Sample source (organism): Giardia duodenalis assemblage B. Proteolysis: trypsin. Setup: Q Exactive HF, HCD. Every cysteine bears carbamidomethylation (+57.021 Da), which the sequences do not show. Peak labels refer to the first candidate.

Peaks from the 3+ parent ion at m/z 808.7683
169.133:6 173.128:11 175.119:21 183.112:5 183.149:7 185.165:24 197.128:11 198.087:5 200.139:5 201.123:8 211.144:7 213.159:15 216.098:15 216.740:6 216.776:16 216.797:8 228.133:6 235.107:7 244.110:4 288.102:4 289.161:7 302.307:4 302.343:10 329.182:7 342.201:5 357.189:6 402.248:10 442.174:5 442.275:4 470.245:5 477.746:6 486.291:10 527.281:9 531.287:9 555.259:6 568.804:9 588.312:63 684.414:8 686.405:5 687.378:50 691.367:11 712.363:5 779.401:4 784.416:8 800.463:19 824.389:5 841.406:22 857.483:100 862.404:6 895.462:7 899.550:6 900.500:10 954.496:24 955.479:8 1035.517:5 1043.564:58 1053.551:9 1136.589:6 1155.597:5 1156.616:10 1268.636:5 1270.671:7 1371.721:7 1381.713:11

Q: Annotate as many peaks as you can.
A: 175.119 = y1, 289.161 = y2, 402.248 = y3, 531.287 = y4, 588.312 = y5, 687.378 = y6, 800.463 = y7, 857.483 = y8, 1043.564 = y9, 1371.721 = y12, 213.159 = b2, 342.201 = b3, 712.363 = b6, 841.406 = b7, 954.496 = b8, 1053.551 = b9, 1268.636 = b11, 1381.713 = b12, 824.389 = b7-NH3, 1136.589 = b10-H2O, 185.165 = a2, 173.128 = int. VT-CO, 183.112 = int. VT-H2O, 198.087 = int. TN-H2O, 200.139 = int. NL-CO, 201.123 = int. VT, 216.098 = int. TN, 228.133 = int. NL, 244.110 = int. WG, 329.182 = int. TNL

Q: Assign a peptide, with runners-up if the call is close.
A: VIEQQNELVTNLWGIVGELNR
Reliability: 0.99
Lower-ranked matches: none close

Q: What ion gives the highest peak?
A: It is y8 at m/z 857.483: the last 8 residues (GIVGELNR), charge 1+.

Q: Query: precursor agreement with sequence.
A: Computed m/z 808.7676, giving +0.9 ppm error.